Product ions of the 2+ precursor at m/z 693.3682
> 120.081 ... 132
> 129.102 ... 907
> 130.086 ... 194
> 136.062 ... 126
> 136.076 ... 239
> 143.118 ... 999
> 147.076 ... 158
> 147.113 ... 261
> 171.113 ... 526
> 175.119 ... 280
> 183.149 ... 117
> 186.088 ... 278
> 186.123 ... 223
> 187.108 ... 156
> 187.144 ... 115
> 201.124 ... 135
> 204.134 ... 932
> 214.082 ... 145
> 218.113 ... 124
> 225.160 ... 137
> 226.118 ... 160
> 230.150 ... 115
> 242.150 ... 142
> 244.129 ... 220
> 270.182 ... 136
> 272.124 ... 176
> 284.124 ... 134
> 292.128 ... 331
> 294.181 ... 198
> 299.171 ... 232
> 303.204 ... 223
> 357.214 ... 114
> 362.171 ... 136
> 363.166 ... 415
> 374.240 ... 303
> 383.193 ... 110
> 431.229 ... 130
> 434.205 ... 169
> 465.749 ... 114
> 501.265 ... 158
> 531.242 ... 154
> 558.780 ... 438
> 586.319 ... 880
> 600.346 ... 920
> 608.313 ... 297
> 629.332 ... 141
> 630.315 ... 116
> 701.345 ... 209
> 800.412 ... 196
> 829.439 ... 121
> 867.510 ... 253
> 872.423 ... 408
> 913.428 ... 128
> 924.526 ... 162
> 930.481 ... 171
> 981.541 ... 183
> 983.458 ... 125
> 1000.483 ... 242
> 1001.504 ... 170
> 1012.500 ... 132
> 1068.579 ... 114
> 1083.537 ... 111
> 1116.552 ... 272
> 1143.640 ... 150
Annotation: 147.113: y1 +K, 204.134: y2 +G, 303.204: y3 +V, 374.240: y4 +A, 586.319: y6 +PD, 701.345: y7 +D, 829.439: y8 +K, 930.481: y9 +T, 465.749: y9 2+, 501.265: y10 2+ +A, 1116.552: y11 +N(+0.98), 558.780: y11 2+, 608.313: y12 2+ +V, 171.113: b2 +GI, 270.182: b3 +V, 800.412: b8, 1012.500: b10 +PD, 1083.537: b11 +A, 129.102: y1-H2O, 130.086: y1-NH3, 186.123: y2-H2O, 187.108: y2-NH3, 357.214: y4-NH3, 143.118: a2, 230.150: int(TK), 244.129: int(KD), 284.124: int(PDA), 383.193: int(PDAV)
Peptide: GIVN(+0.98)ATKDPDAVGK (confidence 99%)
PTMs: deamidation on N4; Formula: C59H100N16O22; Monoisotopic mass: 1384.7198 Da; Explained intensity: 54%; Bond coverage: 11 of 13; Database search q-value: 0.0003; Taxon: Mus musculus; Precursor neutral mass: 1384.722 Da

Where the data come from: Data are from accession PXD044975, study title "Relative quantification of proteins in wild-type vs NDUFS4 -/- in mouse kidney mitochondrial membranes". Taxon: Mus musculus. Recorded for this sample: material: kidney mitochondrial membranes; genotype: wild type; health: healthy; time: age 4-5 weeks. The proteins were cleaved with trypsin. Spectra were recorded on Q Exactive HF using HCD fragmentation.